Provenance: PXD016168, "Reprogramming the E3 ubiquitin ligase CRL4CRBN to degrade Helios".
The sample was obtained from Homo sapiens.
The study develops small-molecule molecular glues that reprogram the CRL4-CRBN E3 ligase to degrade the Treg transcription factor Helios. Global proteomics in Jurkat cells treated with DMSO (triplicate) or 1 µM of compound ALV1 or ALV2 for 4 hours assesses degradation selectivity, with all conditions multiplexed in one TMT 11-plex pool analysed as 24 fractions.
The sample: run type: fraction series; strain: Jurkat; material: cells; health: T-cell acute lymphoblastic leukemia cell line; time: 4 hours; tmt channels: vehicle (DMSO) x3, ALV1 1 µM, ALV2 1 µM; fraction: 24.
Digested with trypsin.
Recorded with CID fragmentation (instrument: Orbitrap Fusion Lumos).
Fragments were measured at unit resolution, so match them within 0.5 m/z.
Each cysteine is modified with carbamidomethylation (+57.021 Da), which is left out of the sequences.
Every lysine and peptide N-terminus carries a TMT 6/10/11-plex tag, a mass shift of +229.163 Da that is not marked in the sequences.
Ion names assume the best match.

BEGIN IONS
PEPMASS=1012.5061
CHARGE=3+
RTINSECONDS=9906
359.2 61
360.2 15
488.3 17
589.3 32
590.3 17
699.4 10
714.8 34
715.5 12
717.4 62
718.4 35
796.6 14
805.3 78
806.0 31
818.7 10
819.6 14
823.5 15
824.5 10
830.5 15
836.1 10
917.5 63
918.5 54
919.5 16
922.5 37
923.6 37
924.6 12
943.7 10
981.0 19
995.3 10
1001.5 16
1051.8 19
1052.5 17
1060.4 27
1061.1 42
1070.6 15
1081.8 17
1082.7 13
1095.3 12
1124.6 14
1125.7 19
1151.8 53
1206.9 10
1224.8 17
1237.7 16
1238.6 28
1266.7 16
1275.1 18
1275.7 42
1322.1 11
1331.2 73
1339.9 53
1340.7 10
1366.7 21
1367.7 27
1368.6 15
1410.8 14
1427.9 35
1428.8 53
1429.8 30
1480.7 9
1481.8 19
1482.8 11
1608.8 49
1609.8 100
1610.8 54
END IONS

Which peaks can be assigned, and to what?
359.2: y3 or b1 | 488.3: y4 or b2 | 589.3: y5 | 699.4: y6-H2O | 714.8: y13 2+ | 717.4: y6 | 718.4: y6 isotope | 805.3: b12 2+ | 823.5: b5 | 824.5: b5 isotope | 830.5: y7 | 917.5: y8 | 922.5: b6 | 1001.5: b16-H2O 2+ | 1060.4: b17 2+ | 1124.6: b8 | 1237.7: b9 | 1275.1: y23 2+ or b21 2+ | 1366.7: b10 | 1410.8: y13-NH3 | 1427.9: y13 | 1480.7: b11 | 1608.8: b12

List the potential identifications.
#1 EESTFVSDLENQPSNIVSLQTEPSR, high

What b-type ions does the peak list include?
b5, b6, b8, b9, b10, b11, b12 and b17.

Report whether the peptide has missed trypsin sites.
No site was missed.

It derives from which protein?
E3 ubiquitin-protein ligase Topors (TOPORS, Q9NS56), residues 1000 to 1024.